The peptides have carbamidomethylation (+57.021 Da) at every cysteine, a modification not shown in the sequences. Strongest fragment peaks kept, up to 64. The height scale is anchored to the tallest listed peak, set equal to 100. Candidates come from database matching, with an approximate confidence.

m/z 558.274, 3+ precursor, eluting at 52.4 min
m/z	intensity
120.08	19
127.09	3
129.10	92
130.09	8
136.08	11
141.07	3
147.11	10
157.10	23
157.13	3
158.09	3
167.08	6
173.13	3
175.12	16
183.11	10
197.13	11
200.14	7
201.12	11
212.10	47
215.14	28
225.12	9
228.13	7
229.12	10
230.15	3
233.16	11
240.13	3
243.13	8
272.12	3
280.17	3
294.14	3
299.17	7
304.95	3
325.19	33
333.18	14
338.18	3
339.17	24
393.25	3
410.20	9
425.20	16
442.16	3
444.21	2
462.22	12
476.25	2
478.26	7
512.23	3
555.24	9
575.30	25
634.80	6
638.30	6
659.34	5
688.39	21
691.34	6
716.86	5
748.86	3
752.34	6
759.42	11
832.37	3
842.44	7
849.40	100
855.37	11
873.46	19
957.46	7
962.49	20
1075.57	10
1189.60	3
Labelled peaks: 175.12 -> y1, 338.18 -> y2, 638.30 -> y4, 752.34 -> y5, 849.40 -> y6, 425.20 -> y6++, 962.49 -> y7, 1075.57 -> y8, 1189.60 -> y9, 157.10 -> b2, 272.12 -> b3, 158.09 -> y1-NH3, 832.37 -> y6-NH3, 129.10 -> a2, 325.19 -> int PNL, 442.16 -> int DDPN, 512.23 -> int PNYH, 136.08 -> imm Y
Peptide: GVDDPNLLPNYHYR [near certain, 99%]
Chemical formula: C75H109N21O23; Monoisotopic mass: 1671.8005 Da; Intensity explained: 44%; Backbone bonds with an ion: 10 of 13; Source protein: Uncharacterized protein (DPMN_109177, A0A9D4QLQ9); Protein positions: 815-828; Neutral mass: 1671.800 Da; Order taken from the database: G1-V2, D4-P5, Y11-H12

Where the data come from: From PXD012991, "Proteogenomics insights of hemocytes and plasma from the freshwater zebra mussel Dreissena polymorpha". Derived from Dreissena polymorpha. The protease used was trypsin. Mass spectrometer: Q Exactive.